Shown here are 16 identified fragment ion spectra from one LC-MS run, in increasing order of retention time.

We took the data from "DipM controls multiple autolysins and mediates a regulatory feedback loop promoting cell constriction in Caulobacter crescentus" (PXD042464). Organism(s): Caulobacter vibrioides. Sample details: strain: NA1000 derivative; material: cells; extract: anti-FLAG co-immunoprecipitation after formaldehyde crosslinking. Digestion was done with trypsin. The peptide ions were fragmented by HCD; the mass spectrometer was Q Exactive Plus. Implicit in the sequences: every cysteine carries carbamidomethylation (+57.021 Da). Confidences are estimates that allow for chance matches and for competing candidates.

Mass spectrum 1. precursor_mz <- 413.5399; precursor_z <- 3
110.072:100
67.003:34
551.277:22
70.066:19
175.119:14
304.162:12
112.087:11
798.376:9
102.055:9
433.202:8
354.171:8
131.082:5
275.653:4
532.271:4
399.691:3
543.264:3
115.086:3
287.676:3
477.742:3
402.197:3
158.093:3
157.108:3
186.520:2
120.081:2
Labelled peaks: 102.055 (imm E); 110.072 (imm H); 112.087 (imm R-NH3); 120.081 (imm F); 157.108 (y1-H2O); 158.093 (y1-NH3); 175.119 (y1); 304.162 (y2); 354.171 (b5^2+); 399.691 (y6^2+); 433.202 (y3); 477.742 (y7^2+); 532.271 (y4); 551.277 (y8^2+); 798.376 (y6)
Likeliest peptide: HFRHEVEER 0.99
Backbone bonds with an ion: 7 of 8
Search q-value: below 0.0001
Species: Caulobacter vibrioides
Measured neutral mass: 1237.598 Da

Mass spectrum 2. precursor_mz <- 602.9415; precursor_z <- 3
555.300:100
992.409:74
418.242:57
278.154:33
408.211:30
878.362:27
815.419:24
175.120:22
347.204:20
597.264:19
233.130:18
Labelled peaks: 175.120 (y1); 278.154 (y5^2+); 347.204 (y3); 408.211 (y7^2+); 418.242 (y4); 555.300 (y5); 597.264 (parent-NH3^3+); 815.419 (y7); 878.362 (b7); 992.409 (b8)
Likeliest peptide: QRYEDEGNPYHATAR 0.90
Backbone bonds with an ion: 6 of 14
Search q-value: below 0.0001
Species: Caulobacter vibrioides
Measured neutral mass: 1805.803 Da

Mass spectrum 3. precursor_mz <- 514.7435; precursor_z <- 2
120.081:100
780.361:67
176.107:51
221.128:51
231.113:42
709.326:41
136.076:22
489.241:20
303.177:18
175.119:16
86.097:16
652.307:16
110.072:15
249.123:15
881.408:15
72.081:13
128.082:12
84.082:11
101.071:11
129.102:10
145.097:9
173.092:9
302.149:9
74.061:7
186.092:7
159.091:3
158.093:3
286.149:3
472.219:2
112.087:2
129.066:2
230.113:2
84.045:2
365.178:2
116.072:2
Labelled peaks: 74.061 (imm T); 84.045 (imm E-H2O); 101.071 (imm Q); 112.087 (imm R-NH3); 120.081 (imm F); 129.066 (internal AG); 136.076 (imm Y); 145.097 (internal TA-CO); 158.093 (y1-NH3); 173.092 (internal TA); 175.119 (y1); 221.128 (a2); 230.113 (internal TAG); 231.113 (b2-H2O); 249.123 (b2); 286.149 (y2-NH3); 302.149 (b3-H2O); 303.177 (y2); 472.219 (y4-NH3); 489.241 (y4); 652.307 (y5); 709.326 (y6); 780.361 (y7); 881.408 (y8)
Likeliest peptide: FTAGYGEQR 0.99
Backbone bonds with an ion: 7 of 8
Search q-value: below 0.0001
Species: Caulobacter vibrioides
Measured neutral mass: 1027.472 Da

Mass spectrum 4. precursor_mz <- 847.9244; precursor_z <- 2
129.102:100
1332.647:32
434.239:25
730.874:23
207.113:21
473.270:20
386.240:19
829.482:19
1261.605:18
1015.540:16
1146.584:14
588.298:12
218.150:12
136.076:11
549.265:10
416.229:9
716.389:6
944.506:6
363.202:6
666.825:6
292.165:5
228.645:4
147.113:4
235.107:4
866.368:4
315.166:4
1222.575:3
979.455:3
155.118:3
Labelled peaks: 129.102 (y1-H2O); 136.076 (imm Y); 147.113 (y1); 207.113 (a2); 218.150 (y2); 235.107 (b2); 292.165 (internal YK); 315.166 (internal KAD); 363.202 (b3); 386.240 (y4); 416.229 (b4-H2O); 434.239 (b4); 473.270 (y5); 549.265 (b5); 588.298 (y6); 666.825 (y13^2+); 716.389 (y7); 730.874 (y14^2+); 829.482 (y8); 866.368 (b8); 944.506 (y9); 979.455 (b9); 1015.540 (y10); 1146.584 (y11); 1222.575 (b11); 1261.605 (y12); 1332.647 (y13)
Likeliest peptide: AYKADMADLKDSPAAK 0.99
Backbone bonds with an ion: 13 of 15
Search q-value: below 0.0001
Species: Caulobacter vibrioides
Measured neutral mass: 1693.834 Da

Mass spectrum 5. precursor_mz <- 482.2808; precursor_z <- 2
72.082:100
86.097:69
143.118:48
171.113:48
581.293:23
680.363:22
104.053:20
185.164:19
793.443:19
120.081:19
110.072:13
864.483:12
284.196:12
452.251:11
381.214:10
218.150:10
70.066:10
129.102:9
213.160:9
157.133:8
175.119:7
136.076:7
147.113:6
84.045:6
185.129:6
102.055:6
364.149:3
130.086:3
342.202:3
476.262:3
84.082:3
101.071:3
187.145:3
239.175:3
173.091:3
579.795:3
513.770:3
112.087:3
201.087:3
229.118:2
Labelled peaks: 72.082 (imm V); 84.045 (imm E-H2O); 84.082 (imm K-NH3); 86.097 (imm L/I); 102.055 (imm E); 129.102 (y1-H2O); 130.086 (y1-NH3); 136.076 (imm Y); 143.118 (a2); 147.113 (y1); 157.133 (internal AL-CO); 171.113 (b2); 173.091 (internal EA-CO); 185.129 (internal AL); 185.164 (internal LV-CO); 201.087 (internal EA); 213.160 (internal LV); 218.150 (y2); 229.118 (internal VE); 284.196 (b3); 342.202 (internal LVE); 364.149 (internal EAY); 381.214 (y3); 452.251 (y4); 581.293 (y5); 680.363 (y6); 793.443 (y7); 864.483 (y8)
Likeliest peptide: VALVEAYAK 0.99
Backbone bonds with an ion: 8 of 8
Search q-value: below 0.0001
Species: Caulobacter vibrioides
Measured neutral mass: 962.547 Da

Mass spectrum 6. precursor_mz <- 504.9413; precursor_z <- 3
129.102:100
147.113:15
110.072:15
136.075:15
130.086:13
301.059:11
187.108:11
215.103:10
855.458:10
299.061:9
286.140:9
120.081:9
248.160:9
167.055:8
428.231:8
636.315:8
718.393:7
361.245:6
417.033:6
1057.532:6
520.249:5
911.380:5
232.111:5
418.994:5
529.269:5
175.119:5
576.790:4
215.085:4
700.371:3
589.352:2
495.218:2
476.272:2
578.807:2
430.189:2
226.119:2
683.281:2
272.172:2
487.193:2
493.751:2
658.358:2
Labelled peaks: 110.072 (imm H); 129.102 (y1-H2O); 130.086 (y1-NH3); 147.113 (y1); 248.160 (y2); 286.140 (internal DVA); 361.245 (y3); 428.231 (y7^2+); 476.272 (y4); 493.751 (y8^2+); 495.218 (internal HELD); 529.269 (y9^2+); 576.790 (b10^2+); 578.807 (y10^2+); 589.352 (y5); 636.315 (y11^2+); 658.358 (b6); 700.371 (y12^2+); 718.393 (y6); 855.458 (y7); 1057.532 (y9)
Likeliest peptide: LKDVAMHELDLTK 0.99
Backbone bonds with an ion: 12 of 12
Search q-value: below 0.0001
Species: Caulobacter vibrioides
Measured neutral mass: 1511.802 Da

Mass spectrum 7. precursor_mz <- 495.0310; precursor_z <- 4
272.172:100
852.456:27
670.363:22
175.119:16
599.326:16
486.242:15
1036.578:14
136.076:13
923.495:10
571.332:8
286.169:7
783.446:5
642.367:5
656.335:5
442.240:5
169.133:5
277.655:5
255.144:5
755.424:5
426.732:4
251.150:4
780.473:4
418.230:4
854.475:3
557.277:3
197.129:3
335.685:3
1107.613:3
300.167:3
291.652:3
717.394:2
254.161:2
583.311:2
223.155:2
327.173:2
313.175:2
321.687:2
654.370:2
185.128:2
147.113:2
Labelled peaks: 169.133 (internal PV-CO); 175.119 (y1); 185.128 (internal LA); 197.129 (internal PV); 254.161 (y2-H2O); 255.144 (y2-NH3); 272.172 (y2); 291.652 (b6-NH3^2+); 300.167 (b6^2+); 327.173 (b7-NH3^2+); 335.685 (b7^2+); 442.240 (internal DVAR); 486.242 (b5); 571.332 (a6); 599.326 (b6); 642.367 (a7); 654.370 (y12^2+); 670.363 (b7); 783.446 (b8)
Likeliest peptide: ARGSNLALAPVVDVARDPR 0.90
Backbone bonds with an ion: 6 of 18
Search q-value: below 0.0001
Species: Caulobacter vibrioides
Measured neutral mass: 1976.095 Da

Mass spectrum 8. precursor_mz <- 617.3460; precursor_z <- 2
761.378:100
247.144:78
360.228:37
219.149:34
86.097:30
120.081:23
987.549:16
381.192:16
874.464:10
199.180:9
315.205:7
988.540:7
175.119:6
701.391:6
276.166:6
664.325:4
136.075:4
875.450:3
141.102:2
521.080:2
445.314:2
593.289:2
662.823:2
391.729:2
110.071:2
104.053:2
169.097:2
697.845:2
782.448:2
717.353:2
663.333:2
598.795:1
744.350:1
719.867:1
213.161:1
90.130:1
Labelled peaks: 86.097 (imm L/I); 120.081 (imm F); 141.102 (internal PA-CO); 169.097 (internal PA); 175.119 (y1); 213.161 (internal VL); 219.149 (a2); 247.144 (b2); 276.166 (y2); 360.228 (b3); 381.192 (y7^2+); 593.289 (y5); 664.325 (y6); 744.350 (y7-NH3); 761.378 (y7); 874.464 (y8); 987.549 (y9)
Likeliest peptide: FVLIPASTETR 0.99
Backbone bonds with an ion: 7 of 10
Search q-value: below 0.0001
Species: Caulobacter vibrioides
Measured neutral mass: 1232.677 Da

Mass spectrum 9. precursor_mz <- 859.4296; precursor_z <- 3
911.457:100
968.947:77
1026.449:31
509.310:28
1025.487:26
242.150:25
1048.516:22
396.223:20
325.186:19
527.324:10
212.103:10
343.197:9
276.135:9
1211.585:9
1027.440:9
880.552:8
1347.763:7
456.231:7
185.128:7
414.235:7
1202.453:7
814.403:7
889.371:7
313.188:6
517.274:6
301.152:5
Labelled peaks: 185.128 (b2); 242.150 (b3); 313.188 (b4); 343.197 (internal IGAT); 396.223 (b5-H2O); 414.235 (b5); 456.231 (y9^2+); 509.310 (b6-H2O); 517.274 (y5); 527.324 (b6); 814.403 (y8); 911.457 (y9); 968.947 (y18^2+); 1025.487 (y19^2+); 1048.516 (y10); 1211.585 (y11)
Likeliest peptide: AIGATILPYSGSAYYHPPAEAEAAR 0.90
Backbone bonds with an ion: 11 of 24
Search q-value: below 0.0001
Species: Caulobacter vibrioides
Measured neutral mass: 2575.267 Da

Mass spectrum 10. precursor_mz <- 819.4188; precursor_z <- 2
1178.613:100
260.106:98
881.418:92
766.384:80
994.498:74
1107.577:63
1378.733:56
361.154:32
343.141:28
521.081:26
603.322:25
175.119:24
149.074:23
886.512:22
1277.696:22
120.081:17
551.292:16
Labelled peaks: 175.119 (y1); 260.106 (b2); 343.141 (b3-H2O); 361.154 (b3); 603.322 (y6); 766.384 (y7); 881.418 (y8); 994.498 (y9); 1107.577 (y10); 1178.613 (y11); 1277.696 (y12); 1378.733 (y13)
Likeliest peptide: MQTVALIDYGSGNLR 0.99
Backbone bonds with an ion: 9 of 14
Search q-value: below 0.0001
Species: Caulobacter vibrioides
Measured neutral mass: 1636.823 Da

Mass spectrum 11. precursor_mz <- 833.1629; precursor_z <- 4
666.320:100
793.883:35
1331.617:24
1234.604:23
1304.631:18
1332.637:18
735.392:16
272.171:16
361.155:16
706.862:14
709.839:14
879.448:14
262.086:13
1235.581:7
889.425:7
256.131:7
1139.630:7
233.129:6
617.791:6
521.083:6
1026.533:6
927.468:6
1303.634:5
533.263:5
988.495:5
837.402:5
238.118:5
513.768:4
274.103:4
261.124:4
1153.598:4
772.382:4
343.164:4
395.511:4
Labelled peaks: 233.129 (a2); 238.118 (internal SPA-H2O); 256.131 (internal SPA); 261.124 (b2); 272.171 (y2); 274.103 (internal SEG); 343.164 (internal DQV); 513.768 (b9^2+); 617.791 (y11^2+); 666.320 (y12^2+); 706.862 (b13^2+); 709.839 (y13^2+); 735.392 (y6); 772.382 (b14^2+); 793.883 (y15^2+); 837.402 (y16^2+); 879.448 (y8); 927.468 (b8); 1026.533 (b9); 1139.630 (b10); 1234.604 (y11); 1331.617 (y12)
Likeliest peptide: YPPGRLDQVLSEGMLSPASPPEEGSPQTHPR 0.90
Backbone bonds with an ion: 14 of 30
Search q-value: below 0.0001
Species: Caulobacter vibrioides
Measured neutral mass: 3328.622 Da

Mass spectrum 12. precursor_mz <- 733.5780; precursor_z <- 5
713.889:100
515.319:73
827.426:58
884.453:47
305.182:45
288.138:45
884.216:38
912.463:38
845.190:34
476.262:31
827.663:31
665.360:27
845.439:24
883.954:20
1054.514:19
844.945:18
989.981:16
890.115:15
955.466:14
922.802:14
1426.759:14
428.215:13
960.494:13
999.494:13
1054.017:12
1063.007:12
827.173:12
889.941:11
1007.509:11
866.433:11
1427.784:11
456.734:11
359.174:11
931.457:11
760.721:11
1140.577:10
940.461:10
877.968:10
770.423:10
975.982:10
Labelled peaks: 288.138 (b3); 305.182 (y3); 359.174 (b4); 428.215 (internal PSDK); 476.262 (y13^3+); 515.319 (y5); 665.360 (y12^2+); 713.889 (y13^2+); 760.721 (y20^3+); 827.426 (y22^3+); 877.968 (y16^2+); 889.941 (b17^2+); 955.466 (b18^2+); 989.981 (b19-H2O^2+); 1063.007 (b20^2+); 1140.577 (y20^2+); 1426.759 (y13)
Likeliest peptide: MGVAPSDKLVADTVHEQMSQLPPTTRPFDPITGK 0.90
Backbone bonds with an ion: 11 of 33
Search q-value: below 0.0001
Species: Caulobacter vibrioides
Measured neutral mass: 3662.854 Da

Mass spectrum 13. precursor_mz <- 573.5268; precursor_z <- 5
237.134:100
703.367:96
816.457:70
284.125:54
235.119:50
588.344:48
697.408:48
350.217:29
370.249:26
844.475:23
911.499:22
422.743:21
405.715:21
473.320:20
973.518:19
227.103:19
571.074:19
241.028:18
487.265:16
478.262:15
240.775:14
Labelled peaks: 227.103 (internal PE); 235.119 (internal PH); 237.134 (b2); 350.217 (b3); 405.715 (b7^2+); 473.320 (y4); 588.344 (y5); 703.367 (y6); 816.457 (y7); 911.499 (b17^2+)
Likeliest peptide: VHLPHPEILTAMRPGATLLLDDGKLR 0.90
Backbone bonds with an ion: 8 of 25
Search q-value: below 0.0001
Species: Caulobacter vibrioides
Measured neutral mass: 2862.598 Da

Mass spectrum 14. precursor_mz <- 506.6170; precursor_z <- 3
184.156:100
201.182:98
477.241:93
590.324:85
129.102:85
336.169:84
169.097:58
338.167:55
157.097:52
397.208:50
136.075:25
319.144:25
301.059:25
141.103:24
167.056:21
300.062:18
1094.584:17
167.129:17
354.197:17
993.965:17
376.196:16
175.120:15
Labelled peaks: 129.102 (a2); 136.075 (imm Y); 157.097 (b2); 175.120 (y1); 376.196 (y3); 397.208 (internal PALD); 477.241 (y4); 590.324 (y5); 1094.584 (y9)
Likeliest peptide: GVVPALDYLITSNR 0.90
Backbone bonds with an ion: 6 of 13
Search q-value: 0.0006
Species: Caulobacter vibrioides
Measured neutral mass: 1516.829 Da

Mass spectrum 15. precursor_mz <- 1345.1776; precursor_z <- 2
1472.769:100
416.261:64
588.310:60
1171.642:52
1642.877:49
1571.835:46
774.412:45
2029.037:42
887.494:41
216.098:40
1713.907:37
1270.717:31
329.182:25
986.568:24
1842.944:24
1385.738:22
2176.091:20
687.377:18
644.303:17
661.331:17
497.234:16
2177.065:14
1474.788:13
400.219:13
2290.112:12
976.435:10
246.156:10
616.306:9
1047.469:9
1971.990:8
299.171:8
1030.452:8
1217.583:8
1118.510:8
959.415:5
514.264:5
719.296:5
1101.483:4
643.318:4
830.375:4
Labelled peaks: 216.098 (b2); 246.156 (y2); 299.171 (internal IAN); 329.182 (b3); 400.219 (b4); 416.261 (y4); 497.234 (b5-NH3); 514.264 (b5); 588.310 (y6); 643.318 (b6-H2O); 644.303 (b6-NH3); 661.331 (b6); 687.377 (y7); 774.412 (y8); 830.375 (b8-NH3); 887.494 (y9); 959.415 (b9-NH3); 976.435 (b9); 986.568 (y10); 1030.452 (b10-NH3); 1047.469 (b10); 1101.483 (b11-NH3); 1118.510 (b11); 1171.642 (y12); 1217.583 (b12); 1270.717 (y13); 1385.738 (y14); 1472.769 (y15); 1571.835 (y16); 1642.877 (y17); 1713.907 (y18); 1842.944 (y19); 1971.990 (y20); 2029.037 (y21); 2176.091 (y22); 2290.112 (y23)
Likeliest peptide: SQIANFGEEAAVSDVGQVLSVGDGIAR 0.99
Backbone bonds with an ion: 21 of 26
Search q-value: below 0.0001
Species: Caulobacter vibrioides
Measured neutral mass: 2688.341 Da

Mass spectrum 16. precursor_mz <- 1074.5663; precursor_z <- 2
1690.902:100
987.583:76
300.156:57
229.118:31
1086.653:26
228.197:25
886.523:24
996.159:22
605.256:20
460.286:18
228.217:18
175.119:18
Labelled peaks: 175.119 (y1); 229.118 (b2); 300.156 (b3); 460.286 (y4); 605.256 (internal PYTDQ); 987.583 (y9); 1086.653 (y10); 1690.902 (y15)
Likeliest peptide: DLAASPYTDQVTLELATALR 0.90
Backbone bonds with an ion: 7 of 19
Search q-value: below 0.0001
Species: Caulobacter vibrioides
Measured neutral mass: 2147.118 Da